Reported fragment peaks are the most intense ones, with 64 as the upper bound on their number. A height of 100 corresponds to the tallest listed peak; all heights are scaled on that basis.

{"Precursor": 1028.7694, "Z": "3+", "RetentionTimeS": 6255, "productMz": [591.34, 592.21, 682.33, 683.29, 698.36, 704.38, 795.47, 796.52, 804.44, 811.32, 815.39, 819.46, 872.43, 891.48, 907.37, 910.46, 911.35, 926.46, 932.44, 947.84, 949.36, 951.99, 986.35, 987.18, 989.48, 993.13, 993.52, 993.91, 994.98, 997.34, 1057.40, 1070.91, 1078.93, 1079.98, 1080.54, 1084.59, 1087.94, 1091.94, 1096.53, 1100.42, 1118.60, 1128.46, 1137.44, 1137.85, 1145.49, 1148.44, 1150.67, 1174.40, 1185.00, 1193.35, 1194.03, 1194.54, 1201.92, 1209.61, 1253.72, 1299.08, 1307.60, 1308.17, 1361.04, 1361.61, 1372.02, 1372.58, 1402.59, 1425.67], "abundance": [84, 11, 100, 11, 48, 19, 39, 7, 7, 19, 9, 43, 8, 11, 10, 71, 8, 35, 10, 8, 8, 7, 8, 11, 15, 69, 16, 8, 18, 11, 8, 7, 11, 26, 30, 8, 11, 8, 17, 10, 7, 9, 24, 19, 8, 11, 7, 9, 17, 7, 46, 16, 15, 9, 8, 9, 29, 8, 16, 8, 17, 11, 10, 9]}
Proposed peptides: unidentified

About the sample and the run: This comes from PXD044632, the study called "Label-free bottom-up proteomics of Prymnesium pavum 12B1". Sample source (organism): Prymnesium parvum. Sample details: strain: 12B1; material: lyophilized cell pellet; extract: tryptic peptides (urea/SDS lysate). Digestion was done with trypsin. Measured on Orbitrap Fusion (CID). Low-resolution MS/MS; allow 0.5 m/z on fragment masses.